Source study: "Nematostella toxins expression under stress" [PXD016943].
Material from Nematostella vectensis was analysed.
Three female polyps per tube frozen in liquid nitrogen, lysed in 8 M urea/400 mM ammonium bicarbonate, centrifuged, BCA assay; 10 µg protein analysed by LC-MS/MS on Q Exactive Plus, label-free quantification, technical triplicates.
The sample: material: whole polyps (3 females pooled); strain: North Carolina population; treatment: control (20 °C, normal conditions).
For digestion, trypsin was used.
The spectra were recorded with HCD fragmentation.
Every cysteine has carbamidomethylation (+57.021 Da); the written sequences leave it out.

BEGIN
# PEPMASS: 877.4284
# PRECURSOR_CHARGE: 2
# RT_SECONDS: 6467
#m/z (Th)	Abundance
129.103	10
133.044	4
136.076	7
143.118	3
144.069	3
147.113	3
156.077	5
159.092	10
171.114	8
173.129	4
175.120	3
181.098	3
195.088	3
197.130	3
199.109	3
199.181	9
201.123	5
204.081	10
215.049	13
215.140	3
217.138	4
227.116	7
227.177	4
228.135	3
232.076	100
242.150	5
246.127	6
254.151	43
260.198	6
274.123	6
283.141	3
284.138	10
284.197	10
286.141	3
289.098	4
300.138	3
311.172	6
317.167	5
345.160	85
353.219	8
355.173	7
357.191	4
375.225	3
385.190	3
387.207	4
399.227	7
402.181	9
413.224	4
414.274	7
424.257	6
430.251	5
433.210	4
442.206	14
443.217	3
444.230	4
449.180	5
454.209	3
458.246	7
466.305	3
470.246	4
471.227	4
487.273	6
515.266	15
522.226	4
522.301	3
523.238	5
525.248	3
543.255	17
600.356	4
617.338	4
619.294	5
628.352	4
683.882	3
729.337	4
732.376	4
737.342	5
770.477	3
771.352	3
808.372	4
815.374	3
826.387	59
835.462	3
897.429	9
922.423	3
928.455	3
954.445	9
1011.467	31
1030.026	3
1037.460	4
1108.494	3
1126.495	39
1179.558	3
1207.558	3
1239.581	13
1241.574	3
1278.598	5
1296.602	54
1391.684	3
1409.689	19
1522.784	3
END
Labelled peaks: 227.116 y2 +HA, 284.138 y3 +G, 355.173 y4 +A, 442.206 y5 +S, 543.255 y6 +T, 729.337 y7 +W, 826.387 y8 +P, 897.429 y9 +A, 954.445 y10 +G, 1011.467 y11 +G, 1126.495 y12 +D, 1239.581 y13 +L, 1296.602 y14 +G, 1409.689 y15 +I, 1522.784 y16 +I, 232.076 b2 +AC, 345.160 b3 +I, 458.246 b4 +I, 515.266 b5 +G, 628.352 b6 +L, 928.455 b10, 525.248 y6-18, 808.372 y8-18, 1108.494 y12-18, 1278.598 y14-18, 1391.684 y15-18, 204.081 a2, 317.167 a3, 430.251 a4, 487.273 a5, 600.356 a6, 143.118 internal IG-28, 171.114 internal IG, 195.088 internal GH, 199.181 internal II-28, 227.177 internal II, 246.127 internal CI-28, 274.123 internal CI, 283.141 internal GGAP, 284.197 internal IIG, 286.141 internal GLD, 385.190 internal PWT, 387.207 internal CII, 399.227 internal IGLD, 444.230 internal CIIG, 133.044 immonium C(cam), 159.092 immonium W
Putative peptide: ACIIGLDGGAPWTSAGHA, confident, 99%
Mods: only the fixed ones
Error: +9.6 ppm
Cleavages seen: 15 of 17
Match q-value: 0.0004
Protein: Profilin (NEMVEDRAFT_v1g246711, A7SQ65)
Cleavage: one end was not made by the enzyme
Order taken from the database: A1-C2, H17-A18